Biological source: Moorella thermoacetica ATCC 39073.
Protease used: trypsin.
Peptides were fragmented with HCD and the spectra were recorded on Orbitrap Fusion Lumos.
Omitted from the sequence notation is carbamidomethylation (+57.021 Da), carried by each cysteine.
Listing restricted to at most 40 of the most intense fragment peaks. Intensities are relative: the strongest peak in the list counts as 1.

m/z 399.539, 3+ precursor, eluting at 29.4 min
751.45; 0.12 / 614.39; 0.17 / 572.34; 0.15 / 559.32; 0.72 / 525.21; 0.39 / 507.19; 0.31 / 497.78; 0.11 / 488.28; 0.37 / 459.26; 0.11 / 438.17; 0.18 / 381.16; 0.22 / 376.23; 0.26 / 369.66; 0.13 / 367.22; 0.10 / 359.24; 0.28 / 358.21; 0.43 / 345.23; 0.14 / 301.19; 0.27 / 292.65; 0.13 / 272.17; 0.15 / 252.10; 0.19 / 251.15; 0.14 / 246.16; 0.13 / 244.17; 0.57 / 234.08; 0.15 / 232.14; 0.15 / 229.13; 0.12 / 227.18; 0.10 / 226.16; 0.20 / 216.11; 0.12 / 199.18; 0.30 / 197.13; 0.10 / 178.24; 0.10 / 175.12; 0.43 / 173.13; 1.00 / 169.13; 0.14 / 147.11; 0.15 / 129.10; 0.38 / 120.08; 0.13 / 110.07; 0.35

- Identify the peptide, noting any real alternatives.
  1. HDGQSLAEIAR (confidence 99%)

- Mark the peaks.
  y5: 559.32
y1: 175.12
b5: 525.21
y4: 488.28
imm. H: 110.07
b5-18: 507.19
y3: 359.24
b4: 438.17
y2: 246.16
y2-17: 229.13

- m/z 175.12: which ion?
  m/z 175.12 = y1; the last residue (R), charge 1+.

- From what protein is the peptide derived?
  Carbon starvation protein CstA (Moth_1963, Q2RH28), residues 111 to 121 (not unique: other genes encoding it, 1).

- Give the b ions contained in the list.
  b4 and b5.

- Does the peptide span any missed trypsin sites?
  None were missed.